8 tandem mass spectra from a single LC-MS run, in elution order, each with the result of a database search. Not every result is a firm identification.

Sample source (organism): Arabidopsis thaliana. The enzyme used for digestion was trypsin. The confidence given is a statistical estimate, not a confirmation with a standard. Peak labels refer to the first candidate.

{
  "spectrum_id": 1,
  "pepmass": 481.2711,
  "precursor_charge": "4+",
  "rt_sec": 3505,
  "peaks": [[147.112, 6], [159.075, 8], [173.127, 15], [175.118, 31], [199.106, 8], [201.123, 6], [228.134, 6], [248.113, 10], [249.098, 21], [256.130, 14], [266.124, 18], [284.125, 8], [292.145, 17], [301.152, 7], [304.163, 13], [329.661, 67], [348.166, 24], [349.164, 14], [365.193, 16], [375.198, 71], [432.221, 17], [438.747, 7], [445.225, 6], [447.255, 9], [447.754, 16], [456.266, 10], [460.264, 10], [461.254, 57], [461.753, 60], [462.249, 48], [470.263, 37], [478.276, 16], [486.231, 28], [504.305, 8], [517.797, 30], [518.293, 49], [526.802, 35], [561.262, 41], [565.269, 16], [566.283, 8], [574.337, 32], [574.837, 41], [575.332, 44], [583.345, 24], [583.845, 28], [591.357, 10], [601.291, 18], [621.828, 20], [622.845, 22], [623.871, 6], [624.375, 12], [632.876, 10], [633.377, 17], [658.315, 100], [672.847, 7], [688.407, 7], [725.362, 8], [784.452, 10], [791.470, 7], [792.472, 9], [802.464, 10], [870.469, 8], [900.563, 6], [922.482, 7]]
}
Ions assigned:
  658.32 y5
  375.20 y3
  329.66 y5 2+
  461.75 b8-NH3 2+
  461.25 b4-NH3
  518.29 b9-NH3 2+
  575.33 int(PNHIL)
  574.84 b10-NH3 2+
  561.26 y4
  470.26 b8 2+
  526.80 b9 2+
  574.34 b5-NH3
  175.12 y1
  517.80 b9-H2O 2+
  583.85 b10 2+ iso1
  348.17 b3-NH3
  583.35 b10 2+
  249.10 b2-NH3
  266.12 b2
  365.19 b3
  478.28 b4
  256.13 int(PE[Carbamidomethyl]-CO)
  349.16 int(PNH)
  304.16 y2
  784.45 b7-H2O
  591.36 b5
  632.88 b11 2+
  802.46 b7
  460.26 b4-H2O
  248.11 b2-H2O
  284.13 int(PE[Carbamidomethyl])
  870.47 y7
  922.48 b8-NH3
  688.41 b6
  623.87 b11-H2O 2+
Interpretation: QHVIIPNHILVPE[Carbamidomethyl]AER
Match probability: 0.70
Other candidates: none of these, probability 0.30

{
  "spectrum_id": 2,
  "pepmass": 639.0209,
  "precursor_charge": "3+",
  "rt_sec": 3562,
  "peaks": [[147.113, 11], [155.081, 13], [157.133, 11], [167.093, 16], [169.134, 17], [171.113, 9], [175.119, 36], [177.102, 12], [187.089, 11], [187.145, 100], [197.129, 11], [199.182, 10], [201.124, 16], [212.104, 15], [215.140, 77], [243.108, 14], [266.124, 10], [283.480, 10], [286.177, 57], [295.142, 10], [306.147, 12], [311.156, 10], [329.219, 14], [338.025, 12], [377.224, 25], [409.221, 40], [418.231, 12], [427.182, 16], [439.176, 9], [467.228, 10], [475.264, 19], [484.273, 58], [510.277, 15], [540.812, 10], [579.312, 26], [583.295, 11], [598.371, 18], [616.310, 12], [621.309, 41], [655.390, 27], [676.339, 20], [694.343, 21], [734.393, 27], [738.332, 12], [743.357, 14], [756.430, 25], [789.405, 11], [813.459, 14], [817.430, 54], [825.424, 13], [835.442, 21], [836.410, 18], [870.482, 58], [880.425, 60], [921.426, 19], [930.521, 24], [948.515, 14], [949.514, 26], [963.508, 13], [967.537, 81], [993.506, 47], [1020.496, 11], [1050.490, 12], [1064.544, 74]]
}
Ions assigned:
  187.15 int(IT-CO)
  967.54 y10
  215.14 int(IT)
  484.27 y10 2+
  870.48 y9
  817.43 b7-H2O
  621.31 b5
  409.22 b7-H2O 2+
  175.12 y1
  734.39 b6
  655.39 y6
  949.51 y10-H2O
  756.43 y7
  930.52 b8-H2O
  835.44 b7
  475.26 y10-H2O 2+
  598.37 y5
  169.13 int(PV-CO)
  212.10 int(PGG)
  243.11 int(NQ)
  948.52 b8
  813.46 y8
  155.08 int(PG)
  418.23 b7 2+
  197.13 int(PV)
  157.13 a2
  311.16 b5 2+
  540.81 y11 2+
  467.23 int(PGGTGP)
Interpretation: ALH[Carbamidomethyl]NQITLPGGTGPVQVR
Match probability: 0.60
Other candidates: [Carbamidomethyl]-ALHNQITLPGGTGPVQVR, probability 0.05; none of these, probability 0.35

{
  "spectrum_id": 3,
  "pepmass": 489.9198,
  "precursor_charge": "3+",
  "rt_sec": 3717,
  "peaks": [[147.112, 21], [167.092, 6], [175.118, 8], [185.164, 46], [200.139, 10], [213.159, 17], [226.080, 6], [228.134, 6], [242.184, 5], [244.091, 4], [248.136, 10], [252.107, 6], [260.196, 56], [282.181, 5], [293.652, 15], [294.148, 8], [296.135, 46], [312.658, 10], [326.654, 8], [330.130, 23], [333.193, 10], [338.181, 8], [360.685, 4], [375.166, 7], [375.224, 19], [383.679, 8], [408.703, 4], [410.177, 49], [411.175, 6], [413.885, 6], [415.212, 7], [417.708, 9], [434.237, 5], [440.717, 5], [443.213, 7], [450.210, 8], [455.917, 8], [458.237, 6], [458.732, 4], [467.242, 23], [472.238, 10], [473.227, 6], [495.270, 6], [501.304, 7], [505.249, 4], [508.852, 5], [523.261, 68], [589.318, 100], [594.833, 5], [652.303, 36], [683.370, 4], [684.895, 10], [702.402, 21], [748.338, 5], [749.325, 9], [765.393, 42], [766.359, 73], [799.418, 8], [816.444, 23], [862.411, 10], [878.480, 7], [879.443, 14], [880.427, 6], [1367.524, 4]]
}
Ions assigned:
  589.32 y5
  523.26 b4
  260.20 y2
  410.18 b3
  185.16 int(LV-CO)
  296.14 b2
  652.30 b5
  816.44 y7
  330.13 int(VDD)
  147.11 y1
  702.40 y6
  375.22 y3
  213.16 int(LV)
  862.41 b7-NH3
  200.14 int(NL-CO)
  472.24 y4-H2O
  749.33 b6-NH3
  799.42 y7-NH3
  326.65 b5 2+
  383.68 b6 2+
  375.17 b6-NH3 2+
  443.21 int(LVDD)
  473.23 y4-NH3
  495.27 a4
  228.13 int(NL)
  226.08 int(EN-H2O)
  242.18 y2-H2O
  748.34 b6-H2O
  244.09 int(EN)
  505.25 b4-H2O
Interpretation: TH[Carbamidomethyl]NLENLVDDLK
Match probability: 0.35
Other candidates: [Carbamidomethyl]-THNLENLVDDLK, probability 0.35; none of these, probability 0.30

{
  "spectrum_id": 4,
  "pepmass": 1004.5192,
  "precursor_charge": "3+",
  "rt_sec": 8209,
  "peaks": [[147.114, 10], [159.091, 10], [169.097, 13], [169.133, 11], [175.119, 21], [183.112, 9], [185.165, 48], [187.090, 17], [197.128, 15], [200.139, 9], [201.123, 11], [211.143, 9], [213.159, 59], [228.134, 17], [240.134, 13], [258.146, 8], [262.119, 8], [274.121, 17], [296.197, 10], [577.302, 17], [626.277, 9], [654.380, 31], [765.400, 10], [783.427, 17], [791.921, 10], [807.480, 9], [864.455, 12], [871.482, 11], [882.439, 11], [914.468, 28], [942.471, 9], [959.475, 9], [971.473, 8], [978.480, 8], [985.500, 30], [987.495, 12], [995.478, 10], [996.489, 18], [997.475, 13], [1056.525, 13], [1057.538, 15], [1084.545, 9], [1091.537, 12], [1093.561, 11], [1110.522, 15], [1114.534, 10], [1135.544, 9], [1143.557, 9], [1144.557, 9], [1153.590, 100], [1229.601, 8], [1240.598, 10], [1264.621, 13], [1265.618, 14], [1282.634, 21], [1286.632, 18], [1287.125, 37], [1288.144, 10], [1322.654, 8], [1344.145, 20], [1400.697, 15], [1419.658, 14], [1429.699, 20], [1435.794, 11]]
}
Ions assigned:
  1153.59 y11
  213.16 b2
  185.17 a2
  1287.13 y23 2+ iso1
  654.38 y6
  985.50 y9
  914.47 y8
  1282.63 y12
  1429.70 y13
  1286.63 y23 2+
  577.30 y11 2+
  783.43 y7
  274.12 int(AAM)
  228.13 int(IN)
  1265.62 y12-NH3
  169.10 int(PA)
  1264.62 y12-H2O
  1056.53 y10
  240.13 int(PAA)
  201.12 int(SI)
  147.11 y1
  791.92 b14 2+
  807.48 b7
  211.14 int(IP)
  183.11 int(SI-H2O)
  200.14 int(IN-CO)
  1229.60 y22-NH3 2+
  262.12 int(NF)
Interpretation: VIINPNRPSTQTNFFEPAAMESID[Dehydrated]IPK
Match probability: 0.25
Other candidates: VIINPNRPSTQTNFFEPAAMES[Dehydrated]IDIPK, probability 0.10; none of these, probability 0.65

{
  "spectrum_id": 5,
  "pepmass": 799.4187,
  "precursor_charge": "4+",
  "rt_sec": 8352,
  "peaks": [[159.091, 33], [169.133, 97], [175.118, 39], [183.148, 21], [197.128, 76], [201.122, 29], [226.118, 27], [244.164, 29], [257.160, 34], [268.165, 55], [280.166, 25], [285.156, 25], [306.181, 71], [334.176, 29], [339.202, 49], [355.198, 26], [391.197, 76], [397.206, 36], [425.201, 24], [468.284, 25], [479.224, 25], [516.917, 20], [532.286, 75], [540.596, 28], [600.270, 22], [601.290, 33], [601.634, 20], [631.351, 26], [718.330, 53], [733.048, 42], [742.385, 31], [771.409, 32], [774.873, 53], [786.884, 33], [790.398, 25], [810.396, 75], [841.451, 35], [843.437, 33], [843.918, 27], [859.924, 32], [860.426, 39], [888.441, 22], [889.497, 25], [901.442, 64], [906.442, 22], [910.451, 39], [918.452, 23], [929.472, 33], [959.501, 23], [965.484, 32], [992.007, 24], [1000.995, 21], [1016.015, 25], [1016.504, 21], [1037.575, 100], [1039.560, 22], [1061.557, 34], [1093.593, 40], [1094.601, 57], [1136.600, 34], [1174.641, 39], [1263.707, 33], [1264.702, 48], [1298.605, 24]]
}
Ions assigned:
  1037.58 y9
  810.40 b14 2+
  901.44 b16-H2O 2+
  718.33 b12 2+
  774.87 b13 2+
  339.20 int(PLQ)
  910.45 b16 2+
  860.43 b15 2+ iso1
  841.45 y7
  859.92 b15 2+
  742.39 y6
  244.16 y2
  540.60 b14 3+
  631.35 y11-NH3 2+
  479.22 b12 3+
  1298.61 b11
  600.27 b10 2+
  516.92 b13 3+
Interpretation: RSEH[Carbamidomethyl]ISSDTEVHLAVTPLQPVVFFGFPK
Match probability: 0.20
Other candidates: RSE[Carbamidomethyl]HISSDTEVHLAVTPLQPVVFFGFPK, probability 0.05; RSEHISSDTE[Carbamidomethyl]VHLAVTPLQPVVFFGFPK, probability 0.05; none of these, probability 0.70

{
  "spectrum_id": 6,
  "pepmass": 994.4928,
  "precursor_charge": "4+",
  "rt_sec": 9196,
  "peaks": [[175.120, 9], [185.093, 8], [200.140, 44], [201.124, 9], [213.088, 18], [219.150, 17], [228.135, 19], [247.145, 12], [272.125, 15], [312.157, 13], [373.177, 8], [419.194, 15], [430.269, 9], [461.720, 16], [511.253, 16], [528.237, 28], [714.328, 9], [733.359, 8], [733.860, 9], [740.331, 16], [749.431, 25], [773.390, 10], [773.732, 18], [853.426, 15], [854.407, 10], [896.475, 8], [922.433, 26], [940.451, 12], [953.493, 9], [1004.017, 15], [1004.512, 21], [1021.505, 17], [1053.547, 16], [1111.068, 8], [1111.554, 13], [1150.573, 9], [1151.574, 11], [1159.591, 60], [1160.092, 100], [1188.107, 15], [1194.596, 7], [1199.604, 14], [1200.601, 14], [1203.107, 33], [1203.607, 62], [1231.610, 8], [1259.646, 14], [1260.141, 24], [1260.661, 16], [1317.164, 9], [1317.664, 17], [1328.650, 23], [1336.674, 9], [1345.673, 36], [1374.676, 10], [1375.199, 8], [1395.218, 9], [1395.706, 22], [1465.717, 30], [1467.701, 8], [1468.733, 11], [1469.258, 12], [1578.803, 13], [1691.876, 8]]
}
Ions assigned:
  1160.09 y20 2+ iso1
  1203.61 y21 2+ iso1
  1159.59 y20 2+
  200.14 a2
  1345.67 y24 2+
  1203.11 y21 2+
  1465.72 y12
  528.24 b5
  922.43 b9-H2O
  749.43 y6
  1260.14 y22 2+ iso1
  1328.65 y11
  1004.51 y17 2+ iso1
  228.14 b2
  213.09 int(PD)
  1021.51 b10-H2O
  219.15 int(VF-CO)
  1317.66 y23 2+ iso1
  740.33 b7
  1053.55 y18 2+
  272.13 int(VGD)
  1004.02 y17 2+
  419.19 int(FVGD)
  1200.60 y10 iso1
  1199.60 y10
  1259.65 y22 2+
  312.16 int(PDV)
  1578.80 y13
  247.15 int(VF)
  940.45 b9
  1468.73 y26 2+
  773.39 y20 3+
  430.27 y4
  953.49 y16 2+
  1395.22 y25 2+
  201.12 int(LS)
  733.86 y12 2+ iso1
  1336.67 y24-H2O 2+
  1150.57 y20-H2O 2+
  1317.16 y23 2+
  1691.88 y14
  733.36 y12 2+
  185.09 int(SP)
  1111.07 y19 2+
  1194.60 y21-NH3 2+
Interpretation: [Carbamidomethyl]-AVENGPDLSVFVGDLSPDVTDVLLHETFSDRYPSVK
Match probability: 0.65
Other candidates: none of these, probability 0.35

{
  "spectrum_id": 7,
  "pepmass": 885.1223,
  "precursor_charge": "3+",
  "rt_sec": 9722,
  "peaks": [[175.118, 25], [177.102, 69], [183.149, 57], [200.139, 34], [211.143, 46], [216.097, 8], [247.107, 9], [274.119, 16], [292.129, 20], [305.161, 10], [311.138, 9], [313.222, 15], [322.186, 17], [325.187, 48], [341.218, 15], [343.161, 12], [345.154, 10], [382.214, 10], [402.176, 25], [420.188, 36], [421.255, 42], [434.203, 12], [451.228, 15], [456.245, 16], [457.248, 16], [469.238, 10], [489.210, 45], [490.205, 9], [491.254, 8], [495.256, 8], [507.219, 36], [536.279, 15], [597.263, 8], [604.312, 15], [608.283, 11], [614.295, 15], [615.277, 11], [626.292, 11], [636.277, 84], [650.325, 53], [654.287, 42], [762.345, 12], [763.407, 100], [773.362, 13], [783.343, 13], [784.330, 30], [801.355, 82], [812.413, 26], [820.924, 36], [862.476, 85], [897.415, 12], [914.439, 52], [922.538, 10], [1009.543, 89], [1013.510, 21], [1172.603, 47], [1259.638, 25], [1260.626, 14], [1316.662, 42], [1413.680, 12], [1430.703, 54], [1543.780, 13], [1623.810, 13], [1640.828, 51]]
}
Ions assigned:
  763.41 y6
  1009.54 y8
  862.48 y7
  636.28 b5-H2O
  801.36 b6
  177.10 a1
  183.15 int(PL-CO)
  1430.70 y12
  650.33 y5
  914.44 b7
  1640.83 y14
  325.19 int(PLN)
  1172.60 y9
  211.14 int(PL)
  489.21 b4-H2O
  654.29 b5
  421.26 y3
  1316.66 y11
  507.22 b4
  420.19 b3
  820.92 y14 2+
  784.33 b6-NH3
  812.41 y14-NH3 2+
  402.18 b3-H2O
  1259.64 y10
  175.12 y1
  1013.51 b8
  292.13 b2
  322.19 y2
  274.12 b2-H2O
  536.28 y4
  1623.81 y14-NH3
  773.36 a6
  783.34 b6-H2O
  1543.78 y13
  897.42 b7-NH3
  1413.68 y12-NH3
  343.16 int(LND)
  626.29 a5
  469.24 int(PLNGS)
  305.16 y2-NH3
  311.14 int(YF)
  216.10 int(SQ)
  495.26 int(SFFL)
Interpretation: [Carbamidomethyl]-FSQSFFLVPLNGSYFVLNDVFR
Match probability: 0.65
Other candidates: none of these, probability 0.35

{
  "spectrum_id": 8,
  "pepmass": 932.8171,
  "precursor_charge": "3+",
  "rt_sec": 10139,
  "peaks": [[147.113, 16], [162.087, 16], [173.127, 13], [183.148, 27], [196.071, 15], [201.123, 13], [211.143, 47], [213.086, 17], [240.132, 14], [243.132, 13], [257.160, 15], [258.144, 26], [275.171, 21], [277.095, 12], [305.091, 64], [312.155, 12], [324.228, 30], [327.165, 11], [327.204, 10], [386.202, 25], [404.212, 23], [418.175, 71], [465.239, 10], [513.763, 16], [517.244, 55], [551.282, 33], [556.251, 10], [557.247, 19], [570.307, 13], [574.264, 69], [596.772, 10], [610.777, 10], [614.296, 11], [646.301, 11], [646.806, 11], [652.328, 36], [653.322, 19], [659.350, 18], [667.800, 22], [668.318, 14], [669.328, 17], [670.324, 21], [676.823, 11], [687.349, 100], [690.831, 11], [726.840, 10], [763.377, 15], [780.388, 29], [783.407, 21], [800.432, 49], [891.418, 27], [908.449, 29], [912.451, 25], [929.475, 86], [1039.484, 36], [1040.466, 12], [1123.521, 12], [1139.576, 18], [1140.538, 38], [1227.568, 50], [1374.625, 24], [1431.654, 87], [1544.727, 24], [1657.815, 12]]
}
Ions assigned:
  687.35 b6
  1431.65 y12
  929.48 b8
  418.18 b3
  574.26 b5
  305.09 b2
  517.24 b4
  1227.57 y10
  800.43 b7
  211.14 int(PL)
  1140.54 y9
  1039.48 y8
  652.33 y5
  551.28 y4
  324.23 int(PLL)
  908.45 y7
  780.39 y6
  183.15 int(PL-CO)
  891.42 y7-NH3
  258.14 y2-NH3
  386.20 y3-H2O
  1374.63 y11
  1544.73 y13
  404.21 y3
  275.17 y2
  659.35 a6
  147.11 y1
  257.16 y2-H2O
  243.13 int(LE)
  1657.82 y14
  277.10 a2
  556.25 b5-H2O
Interpretation: [Carbamidomethyl]-SC[Carbamidomethyl]LVGLLEPLLIGFSTMQQTFEQK
Match probability: 0.85
Other candidates: none of these, probability 0.15